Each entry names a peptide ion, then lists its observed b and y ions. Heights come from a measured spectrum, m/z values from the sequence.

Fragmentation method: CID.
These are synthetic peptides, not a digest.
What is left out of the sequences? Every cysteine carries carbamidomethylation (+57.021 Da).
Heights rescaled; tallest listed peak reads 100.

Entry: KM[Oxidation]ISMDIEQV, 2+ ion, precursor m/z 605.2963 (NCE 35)
964.448(39) <b8+>
835.405(52) <b7+>
821.371(3) <y7+>
722.321(12) <b6+>
546.757(100) <b9++>
488.271(64) <y4+>
482.728(39) <b8++>
476.254(6) <b4+>
418.206(6) <b7++>
389.222(12) <b3+>
375.187(15) <y3+>
246.145(12) <y2+>

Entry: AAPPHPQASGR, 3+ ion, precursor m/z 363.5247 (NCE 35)
474.246(100) <b5+>
425.220(2) <y8++>
308.164(2) <y6++>
286.153(2) <b6++>
143.081(8) <b2+>

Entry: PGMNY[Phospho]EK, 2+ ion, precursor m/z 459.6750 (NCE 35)
821.290(100) <y6+>
772.237(57) <b6+>
764.268(48) <y5+>
643.195(24) <b5+>
633.228(54) <y4+>
519.185(24) <y3+>
411.149(16) <y6++>
400.165(16) <b4+>
382.638(20) <y5++>
317.118(8) <y4++>
286.122(12) <b3+>
276.155(9) <y2+>
155.081(21) <b2+>
147.113(17) <y1+>

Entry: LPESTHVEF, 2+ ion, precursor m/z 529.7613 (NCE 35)
945.431(11) <y8+>
893.436(19) <b8+>
848.378(17) <y7+>
764.394(25) <b7+>
719.336(11) <y6+>
665.325(44) <b6+>
632.304(6) <y5+>
473.219(96) <y8++>
447.222(100) <b8++>
427.219(3) <b4+>
424.693(7) <y7++>
394.197(5) <y3+>
382.701(8) <b7++>
360.172(1) <y6++>
340.187(6) <b3+>
333.166(2) <b6++>
295.129(7) <y2+>
266.132(5) <y4++>
211.144(7) <b2+>
166.086(16) <y1+>

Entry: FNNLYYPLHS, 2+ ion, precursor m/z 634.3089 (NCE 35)
1120.542(4) <y9+>
1025.509(3) <b8+>
1006.499(15) <y8+>
912.425(1) <b7+>
892.456(11) <y7+>
815.372(17) <b6+>
779.372(54) <y6+>
652.309(12) <b5+>
616.309(100) <y5+>
581.788(7) <b9++>
560.775(11) <y9++>
503.753(6) <y8++>
489.246(19) <b4+>
453.246(41) <y4+>
446.732(2) <y7++>
376.162(7) <b3+>
356.193(2) <y3+>
262.119(9) <b2+>
243.109(4) <y2+>

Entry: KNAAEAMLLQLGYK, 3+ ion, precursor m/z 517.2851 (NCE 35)
1070.566(1) <b10+>
942.508(5) <b9+>
834.508(29) <y7+>
829.424(49) <b8+>
721.424(97) <y6+>
716.340(80) <b7+>
711.376(2) <y13++>
702.371(53) <b13++>
654.355(7) <y12++>
620.840(100) <b12++>
618.836(1) <y11++>
608.340(90) <y5+>
592.329(63) <b11++>
585.299(32) <b6+>
583.318(5) <y10++>
535.787(31) <b10++>
483.278(16) <y8++>
480.282(40) <y4+>
471.758(85) <b9++>
417.758(52) <y7++>
415.215(93) <b8++>
385.219(4) <b4+>
367.198(56) <y3+>
361.216(33) <y6++>
358.673(14) <b7++>
314.182(3) <b3+>
310.176(47) <y2+>
304.674(7) <y5++>
293.153(3) <b6++>
257.635(1) <b5++>
243.145(6) <b2+>
147.113(1) <y1+>

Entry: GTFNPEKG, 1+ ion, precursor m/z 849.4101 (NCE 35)
792.389(5) <y7+>
774.378(22) <b7+>
691.341(19) <y6+>
646.283(41) <b6+>
544.273(21) <y5+>
517.241(6) <b5+>
430.230(100) <y4+>
420.188(13) <b4+>
333.177(4) <y3+>
306.145(3) <b3+>

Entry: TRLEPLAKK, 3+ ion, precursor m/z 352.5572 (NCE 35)
710.420(2) <b6+>
597.336(12) <b5+>
556.382(25) <y5+>
500.283(75) <b4+>
477.808(3) <y8++>
459.329(19) <y4+>
455.279(5) <b8++>
399.758(3) <y7++>
391.232(2) <b7++>
371.240(13) <b3+>
355.713(4) <b6++>
346.245(19) <y3+>
343.216(3) <y6++>
299.171(30) <b5++>
278.694(100) <y5++>
275.208(5) <y2+>
258.156(12) <b2+>
250.645(15) <b4++>
173.626(2) <y3++>
147.113(9) <y1+>
129.582(14) <b2++>

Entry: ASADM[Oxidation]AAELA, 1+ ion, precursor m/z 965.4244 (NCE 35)
876.377(100) <b9+>
763.293(29) <b8+>
736.318(2) <y7+>
634.250(10) <b7+>
621.291(2) <y6+>
563.213(4) <b6+>
492.176(2) <b5+>
474.256(5) <y5+>
403.219(2) <y4+>

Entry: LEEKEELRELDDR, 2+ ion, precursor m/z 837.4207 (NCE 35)
1499.722(33) <b12+>
1431.707(4) <y11+>
1384.695(6) <b11+>
1302.665(6) <y10+>
1174.570(46) <y9+>
1156.584(1) <b9+>
1045.527(33) <y8+>
1027.542(2) <b8+>
916.485(33) <y7+>
871.441(64) <b7+>
803.401(56) <y6+>
780.879(19) <y12++>
758.357(27) <b6+>
716.357(100) <y11++>
692.851(2) <b11++>
651.836(27) <y10++>
647.299(39) <y5+>
635.338(4) <b10++>
629.314(30) <b5+>
587.789(5) <y9++>
578.796(3) <b9++>
523.267(2) <y8++>
518.257(11) <y4+>
500.271(19) <b4+>
458.746(2) <y7++>
379.682(2) <b6++>
372.177(19) <b3+>
290.146(5) <y2+>
243.134(3) <b2+>